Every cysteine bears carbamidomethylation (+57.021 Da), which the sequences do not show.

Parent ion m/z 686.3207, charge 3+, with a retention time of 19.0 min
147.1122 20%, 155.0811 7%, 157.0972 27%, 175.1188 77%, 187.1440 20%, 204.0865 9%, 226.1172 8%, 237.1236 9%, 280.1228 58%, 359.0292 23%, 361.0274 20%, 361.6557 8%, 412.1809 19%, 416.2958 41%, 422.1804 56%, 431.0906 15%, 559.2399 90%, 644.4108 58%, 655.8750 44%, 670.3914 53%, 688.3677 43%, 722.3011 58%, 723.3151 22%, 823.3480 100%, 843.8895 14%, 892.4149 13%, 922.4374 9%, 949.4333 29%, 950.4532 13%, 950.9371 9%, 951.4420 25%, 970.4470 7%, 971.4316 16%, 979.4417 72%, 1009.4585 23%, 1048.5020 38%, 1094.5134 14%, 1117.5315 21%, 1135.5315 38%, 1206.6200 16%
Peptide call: VGSQYRLEDSVTYHCSR (99%)
Elemental formula: C86H133N27O30S
Precursor error: -1.4 ppm
Explained intensity: 57%
Protein match: Complement factor B (CFB, P00751)
Location: 177-193
Taxon: Homo sapiens
Neutral mass: 2055.940 Da
Residues whose order the peaks leave open: S3-D9, C15-S16
Fragment assignments: y1 = 175.12, y3 = 422.18, y4 = 559.24, y4++ = 280.12, y5 = 722.30, y5++ = 361.66, y6 = 823.35, y6++ = 412.18, y8 = 1009.46, y15++ = 950.94, y16++ = 979.44, b2 = 157.10, b9 = 1048.50, b10 = 1135.53, y16-H2O++ = 970.45, b3-H2O = 226.12, b10-H2O = 1117.53

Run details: Species sampled: Homo sapiens. Sample details: material: lung tissue; clinical group: lung squamous cell carcinoma tumor; method: label-free LC-MS/MS, Q Exactive, basic reversed-phase fractionation; fraction: bRPLC fraction 02. Digestion: trypsin. How were the ions fragmented? By HCD.